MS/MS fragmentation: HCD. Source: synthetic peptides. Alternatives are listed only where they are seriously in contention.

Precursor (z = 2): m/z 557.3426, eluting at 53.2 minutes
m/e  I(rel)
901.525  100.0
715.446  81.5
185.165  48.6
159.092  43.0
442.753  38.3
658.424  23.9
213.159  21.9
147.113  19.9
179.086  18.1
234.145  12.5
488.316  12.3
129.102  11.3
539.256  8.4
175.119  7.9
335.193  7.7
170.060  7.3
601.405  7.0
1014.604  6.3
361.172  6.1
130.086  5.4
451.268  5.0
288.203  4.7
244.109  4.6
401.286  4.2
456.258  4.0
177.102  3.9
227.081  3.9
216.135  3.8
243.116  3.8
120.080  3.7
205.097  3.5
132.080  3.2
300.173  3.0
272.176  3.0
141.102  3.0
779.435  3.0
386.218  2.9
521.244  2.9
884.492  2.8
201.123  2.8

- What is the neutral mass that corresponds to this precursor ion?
  Neutral mass: 1112.671 Da; formula: (m/z − 1.00728) × 2.

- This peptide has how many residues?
  10 amino acid residues.

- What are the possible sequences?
  VLWGGLSLLR - 0.99

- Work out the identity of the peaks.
  159.092: W immonium
175.119: y1+
185.165: a2+
201.123: int(LS)
213.159: b2+
244.109: int(WG)
272.176: int(LW-CO)
288.203: y2+
300.173: int(LW)
401.286: y3+
442.753: y8-NH3++
451.268: y8++
456.258: b4+
488.316: y4+
601.405: y5+
658.424: y6+
715.446: y7+
884.492: y8-NH3+
901.525: y8+
1014.604: y9+

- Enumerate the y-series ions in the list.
  y1, y2, y3, y4, y5, y6, y7, y8 and y9.